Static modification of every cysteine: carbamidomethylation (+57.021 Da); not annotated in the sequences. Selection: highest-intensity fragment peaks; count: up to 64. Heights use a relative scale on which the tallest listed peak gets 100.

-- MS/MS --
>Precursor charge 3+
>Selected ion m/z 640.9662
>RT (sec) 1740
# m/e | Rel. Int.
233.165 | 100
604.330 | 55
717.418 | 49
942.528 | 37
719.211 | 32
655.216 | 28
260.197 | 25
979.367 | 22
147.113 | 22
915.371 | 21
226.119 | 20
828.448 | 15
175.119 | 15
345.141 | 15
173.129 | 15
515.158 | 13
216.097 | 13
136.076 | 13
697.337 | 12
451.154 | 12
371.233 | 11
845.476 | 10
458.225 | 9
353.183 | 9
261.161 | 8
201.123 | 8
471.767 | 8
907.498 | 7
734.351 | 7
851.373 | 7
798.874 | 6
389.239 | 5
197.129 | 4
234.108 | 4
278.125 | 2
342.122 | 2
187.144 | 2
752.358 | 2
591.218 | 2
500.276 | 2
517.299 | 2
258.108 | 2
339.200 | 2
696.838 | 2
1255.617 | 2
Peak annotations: 147.113: y1 +K, 260.197: y2 +L, 389.239: y3 +E, 517.299: y4 +Q, 604.330: y5 +S, 717.418: y6 +L, 845.476: y7 +Q, 942.528: y8 +P, 471.767: y8 2+, 261.161: b2 +FI, 979.367: b8, 371.233: y3-H2O, 500.276: y4-NH3, 828.448: y7-NH3, 1255.617: y11-CH4SO, 915.371: b8-CH4SO, 233.165: a2, 173.129: internal LS-CO, 201.123: internal LS, 216.097: internal SQ, 226.119: internal PQ, 258.108: internal QE, 342.122: internal GM[Oxidation]H, 345.141: internal SQE, 458.225: internal LSQE, 515.158: internal HM[Oxidation]DD
Peptide call: FIGM[Oxidation]HM[Oxidation]DDPQLSQELK
Estimated confidence: very strong, 98%
Modified residues: oxidation on M4 and oxidation on M6
Monoisotopic mass: 1919.8757 Da
Explained intensity: 74%
Cleavages seen: 9 of 15
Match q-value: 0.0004
Protein match: Heat shock protein (LMXM_18_1370, E9ARS1)
Residues: 70-85
Taxon: Leishmania mexicana
Neutral mass: 1919.877 Da
Order not fixed by the main ion series: F1-I2, G3-D8

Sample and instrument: Species: Leishmania mexicana MHOM/GT/2001/U1103. Sample conditions: run type: fraction series; time: promastigote stage; material: deflagellated cell bodies; extract: detergent-soluble (1% octylglucoside supernatant); fraction: gel slice 3. For digestion, trypsin was used. The data come from Q Exactive.